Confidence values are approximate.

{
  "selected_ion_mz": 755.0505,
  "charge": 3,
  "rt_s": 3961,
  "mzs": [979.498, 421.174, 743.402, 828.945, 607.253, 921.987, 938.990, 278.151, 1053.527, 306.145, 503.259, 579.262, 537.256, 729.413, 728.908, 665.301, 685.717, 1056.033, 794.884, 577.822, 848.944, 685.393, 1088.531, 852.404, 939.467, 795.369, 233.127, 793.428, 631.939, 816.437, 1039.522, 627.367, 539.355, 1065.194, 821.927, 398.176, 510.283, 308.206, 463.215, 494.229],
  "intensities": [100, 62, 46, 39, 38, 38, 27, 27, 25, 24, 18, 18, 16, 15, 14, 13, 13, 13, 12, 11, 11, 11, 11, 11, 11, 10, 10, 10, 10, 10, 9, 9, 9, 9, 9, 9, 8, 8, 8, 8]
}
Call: (+57.02)-TFDWAEFRPIQQALAQER
Conf.: low
Neutral mass: 2262.130 Da
Marked peaks:
a2	278.151
b2	306.145
b3	421.174
y4	503.259
a4	579.262
b4	607.253
y12^2	728.908
y12^2 iso1	729.413
y13^2	793.428
y14^2	828.945
y15^2	921.987
y16^2	979.498

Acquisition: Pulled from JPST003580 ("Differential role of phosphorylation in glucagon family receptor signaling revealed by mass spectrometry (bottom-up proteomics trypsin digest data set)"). Species of origin: Homo sapiens. The sample: strain: FreeStyle 293-F; material: cells; treatment: vehicle (DMSO); time: 10 min. Digestion: trypsin.